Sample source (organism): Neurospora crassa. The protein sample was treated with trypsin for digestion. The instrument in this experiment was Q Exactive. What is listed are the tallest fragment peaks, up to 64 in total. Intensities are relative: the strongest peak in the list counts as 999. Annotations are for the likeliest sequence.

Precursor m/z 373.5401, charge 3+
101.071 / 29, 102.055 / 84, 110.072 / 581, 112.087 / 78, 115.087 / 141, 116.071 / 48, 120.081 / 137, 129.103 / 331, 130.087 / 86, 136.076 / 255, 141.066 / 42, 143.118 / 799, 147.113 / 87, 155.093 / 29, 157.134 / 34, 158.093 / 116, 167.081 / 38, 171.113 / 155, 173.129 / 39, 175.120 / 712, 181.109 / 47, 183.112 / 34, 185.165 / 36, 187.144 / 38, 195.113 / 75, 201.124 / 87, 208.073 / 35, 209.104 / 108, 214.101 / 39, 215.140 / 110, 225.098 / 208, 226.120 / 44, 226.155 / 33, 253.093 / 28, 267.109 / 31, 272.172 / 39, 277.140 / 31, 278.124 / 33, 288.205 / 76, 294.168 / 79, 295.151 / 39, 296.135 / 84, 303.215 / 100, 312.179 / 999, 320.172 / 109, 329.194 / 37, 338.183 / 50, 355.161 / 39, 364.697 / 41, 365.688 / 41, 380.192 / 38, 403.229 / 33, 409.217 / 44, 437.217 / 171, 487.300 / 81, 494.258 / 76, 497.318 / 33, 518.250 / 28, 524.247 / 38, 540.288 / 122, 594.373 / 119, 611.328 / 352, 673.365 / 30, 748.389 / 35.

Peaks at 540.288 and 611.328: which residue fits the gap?
Spacing 71.040 -> alanine (A), residue mass 71.037.

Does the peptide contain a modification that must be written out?
No modification to report.

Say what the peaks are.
[(175.120, "y1"), (312.179, "y2"), (540.288, "y4"), (611.328, "y5"), (748.389, "y6"), (171.113, "b2"), (158.093, "y1-17"), (294.168, "y2-18"), (295.151, "y2-17"), (365.688, "y6-18(2+)"), (143.118, "a2"), (173.129, "LS-28 internal"), (181.109, "HA-28 internal"), (183.112, "LS-18 internal"), (201.124, "LS internal"), (209.104, "HA internal"), (225.098, "SH internal"), (253.093, "DH internal"), (278.124, "SHA-18 internal"), (296.135, "SHA internal"), (320.172, "LSH-18 internal"), (338.183, "LSH internal"), (437.217, "HAID internal"), (110.072, "imm. H"), (112.087, "imm. R-17")]

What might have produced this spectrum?
AVLSHAIDHR
Match probability: 0.99

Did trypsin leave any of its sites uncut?
No missed cleavages.

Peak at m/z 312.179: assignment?
The identity of the m/z 312.179 peak is y2: the last 2 residues (HR), charge 1+.

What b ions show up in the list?
b2.